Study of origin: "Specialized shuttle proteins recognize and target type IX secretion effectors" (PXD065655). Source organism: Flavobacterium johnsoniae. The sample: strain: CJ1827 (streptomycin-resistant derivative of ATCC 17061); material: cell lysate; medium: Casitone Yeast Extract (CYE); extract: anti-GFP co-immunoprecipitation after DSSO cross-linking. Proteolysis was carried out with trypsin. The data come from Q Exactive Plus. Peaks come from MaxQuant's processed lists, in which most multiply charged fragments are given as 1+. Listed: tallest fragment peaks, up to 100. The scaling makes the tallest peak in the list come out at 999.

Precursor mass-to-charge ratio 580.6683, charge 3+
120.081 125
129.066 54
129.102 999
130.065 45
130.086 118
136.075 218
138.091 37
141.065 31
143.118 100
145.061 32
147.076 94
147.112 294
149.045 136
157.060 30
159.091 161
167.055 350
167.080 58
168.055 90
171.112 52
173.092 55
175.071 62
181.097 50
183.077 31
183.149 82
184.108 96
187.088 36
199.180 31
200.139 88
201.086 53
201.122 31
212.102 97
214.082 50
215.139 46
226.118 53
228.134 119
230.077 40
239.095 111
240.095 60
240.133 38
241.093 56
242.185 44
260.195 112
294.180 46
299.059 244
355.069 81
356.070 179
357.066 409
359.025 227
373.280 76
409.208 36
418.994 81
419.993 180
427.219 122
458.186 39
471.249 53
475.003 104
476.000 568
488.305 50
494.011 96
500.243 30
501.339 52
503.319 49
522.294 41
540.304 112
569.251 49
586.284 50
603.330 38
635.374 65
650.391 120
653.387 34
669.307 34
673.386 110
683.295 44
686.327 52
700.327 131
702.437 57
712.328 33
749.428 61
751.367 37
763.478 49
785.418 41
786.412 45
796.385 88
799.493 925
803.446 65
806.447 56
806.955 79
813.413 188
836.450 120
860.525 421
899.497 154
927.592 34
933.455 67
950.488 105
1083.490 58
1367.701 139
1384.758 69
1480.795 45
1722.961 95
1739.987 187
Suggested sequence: KNIDDNLKPTIDLLK
Match confidence: 99%
Modified residues: none | Monoisotopic mass: 1738.9829 Da | Intensity explained: 39%
Annotated peaks: y(1)-H2O 129.102, y(1)-NH3 130.086, y(1) 147.112, b(2)-NH3 226.118, y(2)-H2O 242.185, y(2) 260.195, y(3) 373.280, internal PTID 427.219, internal NIDD 458.186, b(4) 471.249, y(4) 488.305, internal PTIDL 540.304, b(5)-NH3 569.251, b(5) 586.284, y(11)++ 635.374, internal PTIDLL 653.387, b(6)-NH3 683.295, b(6) 700.327, y(6) 702.437, y(13)++ 749.428, a(7) 785.418, b(7)-NH3 796.385, y(7) 799.493, y(14)++ 806.447, y(14)++ isotope 806.955, b(7) 813.413, y(8) 927.592, b(12) 1367.701, y(12) 1384.758, b(13) 1480.795, p 1739.987